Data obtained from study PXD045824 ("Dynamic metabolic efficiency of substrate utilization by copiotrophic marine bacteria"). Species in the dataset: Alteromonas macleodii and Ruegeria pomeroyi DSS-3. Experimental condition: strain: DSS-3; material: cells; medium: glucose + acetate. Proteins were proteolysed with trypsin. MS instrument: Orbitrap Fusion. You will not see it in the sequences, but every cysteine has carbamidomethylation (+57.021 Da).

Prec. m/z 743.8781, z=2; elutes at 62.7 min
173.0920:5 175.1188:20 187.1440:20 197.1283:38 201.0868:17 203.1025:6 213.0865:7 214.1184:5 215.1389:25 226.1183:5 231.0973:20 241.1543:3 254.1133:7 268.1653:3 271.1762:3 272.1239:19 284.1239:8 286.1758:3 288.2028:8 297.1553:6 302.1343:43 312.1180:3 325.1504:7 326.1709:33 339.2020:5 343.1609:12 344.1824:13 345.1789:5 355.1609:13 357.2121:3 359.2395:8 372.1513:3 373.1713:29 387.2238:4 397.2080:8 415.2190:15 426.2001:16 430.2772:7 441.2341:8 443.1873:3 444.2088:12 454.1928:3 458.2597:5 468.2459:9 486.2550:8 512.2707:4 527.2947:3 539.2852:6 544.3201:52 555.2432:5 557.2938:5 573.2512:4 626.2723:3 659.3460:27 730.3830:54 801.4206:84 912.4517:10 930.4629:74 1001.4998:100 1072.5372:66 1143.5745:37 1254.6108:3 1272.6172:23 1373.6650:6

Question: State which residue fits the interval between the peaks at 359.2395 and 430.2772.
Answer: Peak-to-peak difference 71.0377; matches alanine (A), residue mass 71.0371.

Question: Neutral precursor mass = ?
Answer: (m/z − 1.00728) × 2 = 1485.742 Da.

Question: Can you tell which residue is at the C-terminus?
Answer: The residue is arginine (R).

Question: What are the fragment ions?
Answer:
| m/z | ion |
|---|---|
| 173.09 | internal-EA-CO |
| 175.12 | y1 |
| 187.14 | a2 |
| 197.13 | b2-H2O |
| 201.09 | internal-EA |
| 203.10 | internal-TE-CO |
| 213.09 | internal-TE-H2O |
| 214.12 | internal-AAA |
| 215.14 | b2 |
| 231.10 | internal-TE |
| 254.11 | internal-EAA-H2O |
| 271.18 | y2-NH3 |
| 272.12 | internal-EAA |
| 284.12 | internal-TEA-H2O |
| 288.20 | y2 |
| 302.13 | internal-TEA |
| 326.17 | b3-H2O |
| 343.16 | internal-EAAA |
| 344.18 | b3 |
| 359.24 | y3 |
| 372.15 | internal-AADN |
| 373.17 | internal-TEAA |
| 387.22 | a4 |
| 397.21 | b4-H2O |
| 415.22 | b4 |
| 430.28 | y4 |
| 458.26 | a5 |
| 468.25 | b5-H2O |
| 486.26 | b5 |
| 527.29 | y5-NH3 |
| 539.29 | b6-H2O |
| 544.32 | y5 |
| 557.29 | b6 |
| 659.35 | y6 |
| 730.38 | y7 |
| 801.42 | y8 |
| 912.45 | y9-H2O |
| 930.46 | y9 |
| 1001.50 | y10 |
| 1072.54 | y11 |
| 1143.57 | y12 |
| 1254.61 | y13-H2O |
| 1272.62 | y13 |
| 1373.67 | y14 |

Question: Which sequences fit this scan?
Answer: {"ITEAAAEAADNAALR": 0.99}

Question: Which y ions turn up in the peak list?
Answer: y1, y2, y3, y4, y5, y6, y7, y8, y9, y10, y11, y12, y13 and y14.

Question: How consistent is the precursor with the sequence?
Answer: Calculation gives m/z 743.8784, hence an error of -0.5 ppm.